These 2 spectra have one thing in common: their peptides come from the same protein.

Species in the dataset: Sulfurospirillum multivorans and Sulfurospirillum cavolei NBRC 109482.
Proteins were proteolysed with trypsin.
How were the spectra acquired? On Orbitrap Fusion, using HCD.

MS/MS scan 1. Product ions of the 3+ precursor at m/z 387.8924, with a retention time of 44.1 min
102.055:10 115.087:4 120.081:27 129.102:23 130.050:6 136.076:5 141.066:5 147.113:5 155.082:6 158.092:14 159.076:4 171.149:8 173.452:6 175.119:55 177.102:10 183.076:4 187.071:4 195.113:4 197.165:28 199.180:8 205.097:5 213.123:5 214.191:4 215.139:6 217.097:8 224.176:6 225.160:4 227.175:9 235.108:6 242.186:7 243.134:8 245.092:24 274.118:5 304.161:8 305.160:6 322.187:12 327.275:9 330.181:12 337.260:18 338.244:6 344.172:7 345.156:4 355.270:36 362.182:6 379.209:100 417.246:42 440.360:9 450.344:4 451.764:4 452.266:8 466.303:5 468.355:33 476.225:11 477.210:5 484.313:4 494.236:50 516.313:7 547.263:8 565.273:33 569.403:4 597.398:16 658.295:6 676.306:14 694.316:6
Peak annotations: E immonium 102.055, F immonium 120.081, y1-NH3+ 158.092, int(AD-CO) 159.076, y1+ 175.119, int(GF-CO) 177.102, int(AD) 187.071, int(LI-CO) 199.180, int(GF) 205.097, a2+ 214.191, int(LE-CO) 215.139, b2-H2O+ 224.176, b2-NH3+ 225.160, int(LI) 227.175, b2+ 242.186, int(LE) 243.134, y2-NH3+ 305.160, y2+ 322.187, a3+ 327.275, b3-H2O+ 337.260, b3-NH3+ 338.244, b3+ 355.270, y3-NH3+ 362.182, y3+ 379.209, a4+ 440.360, b4-H2O+ 450.344, b4+ 468.355, y4-H2O+ 476.225, y4-NH3+ 477.210, y4+ 494.236, y5-H2O+ 547.263, y5+ 565.273, a5+ 569.403, b5+ 597.398, y6-H2O+ 676.306, y6+ 694.316
Proposed peptide: KLILEADGFR
Reliability: 0.99
Could also be: none close

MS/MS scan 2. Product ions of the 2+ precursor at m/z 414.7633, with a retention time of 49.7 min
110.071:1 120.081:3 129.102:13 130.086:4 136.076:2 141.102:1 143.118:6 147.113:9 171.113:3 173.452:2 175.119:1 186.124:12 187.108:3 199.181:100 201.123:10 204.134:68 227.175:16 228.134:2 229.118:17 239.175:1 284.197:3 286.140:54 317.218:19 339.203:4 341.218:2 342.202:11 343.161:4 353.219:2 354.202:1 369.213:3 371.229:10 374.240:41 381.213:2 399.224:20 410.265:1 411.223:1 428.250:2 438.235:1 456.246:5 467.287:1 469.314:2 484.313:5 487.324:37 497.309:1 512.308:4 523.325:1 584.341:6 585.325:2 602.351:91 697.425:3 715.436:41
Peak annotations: y1-H2O+ 129.102, y1-NH3+ 130.086, int(LG-CO) 143.118, y1+ 147.113, int(LG) 171.113, y2-H2O+ 186.124, y2-NH3+ 187.108, a2+ 199.181, int(LD-CO) 201.123, y2+ 204.134, b2+ 227.175, int(GIG) 228.134, int(LD) 229.118, int(LGI) 284.197, int(DLG) 286.140, y3+ 317.218, int(LGIG) 341.218, b3+ 342.202, y4+ 374.240, int(LDLG) 399.224, a5+ 484.313, y5+ 487.324, b5+ 512.308, y6-H2O+ 584.341, y6-NH3+ 585.325, y6+ 602.351, y7-H2O+ 697.425, y7+ 715.436
Proposed peptide: LLDLGIGK
Reliability: 0.99
Could also be: none close

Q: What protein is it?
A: ATP phosphoribosyltransferase (hisG, A0AA86DXH6, Sulfurospirillum multivorans).

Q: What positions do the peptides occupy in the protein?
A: KLILEADGFR (33-42), LLDLGIGK (80-87).

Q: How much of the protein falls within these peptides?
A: 18 of 206 amino acid residues (9%).